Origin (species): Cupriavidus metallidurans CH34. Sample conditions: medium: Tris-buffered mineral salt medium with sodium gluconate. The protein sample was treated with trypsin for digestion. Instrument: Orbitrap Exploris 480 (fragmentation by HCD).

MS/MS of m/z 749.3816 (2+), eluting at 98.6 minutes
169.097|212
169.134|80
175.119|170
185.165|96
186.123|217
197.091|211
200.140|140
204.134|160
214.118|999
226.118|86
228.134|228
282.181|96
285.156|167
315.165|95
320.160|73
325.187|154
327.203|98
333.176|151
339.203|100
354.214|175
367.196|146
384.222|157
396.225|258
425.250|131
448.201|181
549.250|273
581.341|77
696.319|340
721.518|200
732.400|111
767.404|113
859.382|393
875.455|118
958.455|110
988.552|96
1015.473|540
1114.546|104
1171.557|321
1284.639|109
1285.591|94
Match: VNLGVGVYFTDEGK
ID confidence: secure, 99%
Modifications: none
Formula: C68H104N16O22
Precursor error: -1.6 ppm
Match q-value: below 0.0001
Protein match: Aminotransferase (tyrB, Q1LPM2)
Residues: 31-44
Observed mass: 1496.749 Da
Interpreted peaks:
y2+: 204.134
y3+: 333.176
y4+: 448.201
y5+: 549.250
y6+: 696.319
y7+: 859.382
y8+: 958.455
y9+: 1015.473
y10+: 1114.546
y11+: 1171.557
y12+: 1284.639
b2+: 214.118
b3+: 327.203
b4+: 384.222
y3-H2O+: 315.165
b2-NH3+: 197.091
b4-NH3+: 367.196
a2+: 186.123
int. NL-CO: 200.140
int. NL: 228.134
int. NLG: 285.156
int. GVY: 320.160